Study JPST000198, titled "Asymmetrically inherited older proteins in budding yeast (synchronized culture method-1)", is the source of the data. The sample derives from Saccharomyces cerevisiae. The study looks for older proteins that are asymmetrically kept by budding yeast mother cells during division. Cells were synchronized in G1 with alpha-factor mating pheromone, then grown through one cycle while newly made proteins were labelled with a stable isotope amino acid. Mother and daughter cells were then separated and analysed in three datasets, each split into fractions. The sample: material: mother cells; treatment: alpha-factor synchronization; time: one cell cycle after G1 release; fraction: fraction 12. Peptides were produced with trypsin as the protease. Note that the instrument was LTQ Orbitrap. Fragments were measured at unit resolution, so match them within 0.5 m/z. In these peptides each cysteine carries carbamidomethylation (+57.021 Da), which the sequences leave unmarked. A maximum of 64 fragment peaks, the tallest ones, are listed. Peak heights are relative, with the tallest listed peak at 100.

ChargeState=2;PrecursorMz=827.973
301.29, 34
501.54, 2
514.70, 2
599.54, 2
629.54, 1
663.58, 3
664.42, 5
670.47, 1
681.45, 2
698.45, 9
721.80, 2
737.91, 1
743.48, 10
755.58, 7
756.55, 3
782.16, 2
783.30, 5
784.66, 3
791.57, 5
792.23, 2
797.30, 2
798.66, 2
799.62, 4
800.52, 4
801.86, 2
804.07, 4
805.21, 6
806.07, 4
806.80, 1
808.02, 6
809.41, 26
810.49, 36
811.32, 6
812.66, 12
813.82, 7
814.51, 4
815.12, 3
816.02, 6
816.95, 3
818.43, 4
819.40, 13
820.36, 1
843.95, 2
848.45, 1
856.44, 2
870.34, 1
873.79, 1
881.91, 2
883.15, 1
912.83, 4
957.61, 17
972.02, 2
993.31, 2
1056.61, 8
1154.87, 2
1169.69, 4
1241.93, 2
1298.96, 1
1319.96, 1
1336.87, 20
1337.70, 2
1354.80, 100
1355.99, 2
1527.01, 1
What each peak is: y3 at 301.29; y7 at 743.48; y9 at 957.61; y10 at 1056.61; y11 at 1169.69; b5 at 599.54; b6 at 698.45; b7 at 799.62; b11 at 1241.93; b12 at 1354.80; b6-NH3 at 681.45; b12-H2O at 1336.87; b12 13C at 1355.99
Top candidate: KVEELVTLNQSIPGK (secure)
Modifications: none
Elemental formula: C73H127N19O24
Calculated mass: 1653.9301 Da
Cleavages seen: 7 of 14
Protein match: Myo-inositol transporter 1 (ITR1, P30605)
Organism: Saccharomyces cerevisiae
Precursor neutral mass: 1653.931 Da